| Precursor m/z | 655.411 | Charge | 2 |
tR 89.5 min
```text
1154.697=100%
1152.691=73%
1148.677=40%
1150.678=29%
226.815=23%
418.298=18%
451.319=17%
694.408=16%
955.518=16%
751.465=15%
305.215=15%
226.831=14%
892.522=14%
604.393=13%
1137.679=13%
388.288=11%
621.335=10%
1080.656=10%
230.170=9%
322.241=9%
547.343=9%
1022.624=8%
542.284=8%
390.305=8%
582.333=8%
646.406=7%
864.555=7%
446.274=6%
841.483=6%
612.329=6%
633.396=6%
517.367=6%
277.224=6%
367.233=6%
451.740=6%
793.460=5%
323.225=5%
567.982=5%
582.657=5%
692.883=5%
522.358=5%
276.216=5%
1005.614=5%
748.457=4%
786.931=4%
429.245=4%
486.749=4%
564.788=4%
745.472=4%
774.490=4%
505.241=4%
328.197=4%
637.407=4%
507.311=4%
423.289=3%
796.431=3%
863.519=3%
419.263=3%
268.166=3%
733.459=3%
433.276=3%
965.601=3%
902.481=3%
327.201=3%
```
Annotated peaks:
m/z 305.22: whole tag
m/z 328.20: y3-NH3+
m/z 390.31: a1+
m/z 418.30: b1+
m/z 429.25: y4-NH3+
m/z 446.27: y4+
m/z 517.37: b2+
m/z 604.39: b3+
m/z 646.41: p-H2O++
m/z 733.46: b4-H2O+
m/z 751.47: b4+
m/z 793.46: y7+
m/z 864.56: b5+
m/z 892.52: y8+
m/z 965.60: b6+
m/z 1022.62: b7+
Leading candidate: [TMTpro]-LVSFITGLR - confident, 99%
Formula: C55[13C]7H105N13[15N]2O15 | Calculated monoisotopic mass: 1308.8090 Da | Bond coverage: 7 of 8 | Measured neutral mass: 1308.807 Da

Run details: Protease: trypsin. For these measurements the instrument was Orbitrap Fusion Lumos.